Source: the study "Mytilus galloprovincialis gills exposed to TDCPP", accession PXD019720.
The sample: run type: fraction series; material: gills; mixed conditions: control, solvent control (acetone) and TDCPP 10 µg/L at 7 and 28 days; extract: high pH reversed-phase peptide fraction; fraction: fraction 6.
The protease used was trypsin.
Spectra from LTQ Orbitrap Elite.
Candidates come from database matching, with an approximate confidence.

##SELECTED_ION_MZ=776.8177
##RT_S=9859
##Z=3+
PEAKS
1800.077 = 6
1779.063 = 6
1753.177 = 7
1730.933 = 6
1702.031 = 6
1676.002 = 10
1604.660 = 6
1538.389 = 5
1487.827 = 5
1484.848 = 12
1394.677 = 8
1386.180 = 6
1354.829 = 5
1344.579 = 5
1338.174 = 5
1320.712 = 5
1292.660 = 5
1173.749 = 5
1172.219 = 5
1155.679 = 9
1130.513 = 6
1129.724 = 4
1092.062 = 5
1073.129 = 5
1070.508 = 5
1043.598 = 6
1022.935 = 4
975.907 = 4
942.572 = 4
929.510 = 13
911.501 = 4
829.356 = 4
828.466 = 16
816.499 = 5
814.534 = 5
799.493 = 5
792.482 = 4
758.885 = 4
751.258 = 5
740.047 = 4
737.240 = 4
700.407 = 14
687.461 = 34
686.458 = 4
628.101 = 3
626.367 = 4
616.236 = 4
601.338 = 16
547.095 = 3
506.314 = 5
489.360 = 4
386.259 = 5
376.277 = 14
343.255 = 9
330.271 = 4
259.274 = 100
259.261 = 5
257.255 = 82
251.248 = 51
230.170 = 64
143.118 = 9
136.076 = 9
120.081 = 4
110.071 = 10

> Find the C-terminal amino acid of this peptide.
K, that is, lysine.

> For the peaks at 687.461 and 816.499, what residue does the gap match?
The distance between the peaks is 129.038, which fits the residue mass of glutamate (E), 129.043.

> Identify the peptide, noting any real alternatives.
[TMT6plex]-LEEVQTLLK[TMT6plex]EPTIK[TMT6plex]
Probability correct: 0.99

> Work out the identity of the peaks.
* 230.170 = cleaved tag
* 687.461 = y4
* 601.338 = b3
* 828.466 = b5
* 376.277 = y1
* 700.407 = b4
* 929.510 = b6
* 1155.679 = b8
* 343.255 = b1
* 1173.749 = y6
* 816.499 = y5
* 911.501 = b6-H2O
* 489.360 = y2

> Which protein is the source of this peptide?
MYND-type domain-containing protein (MGAL_10B064000, A0A8B6CW59), residues 25 to 38.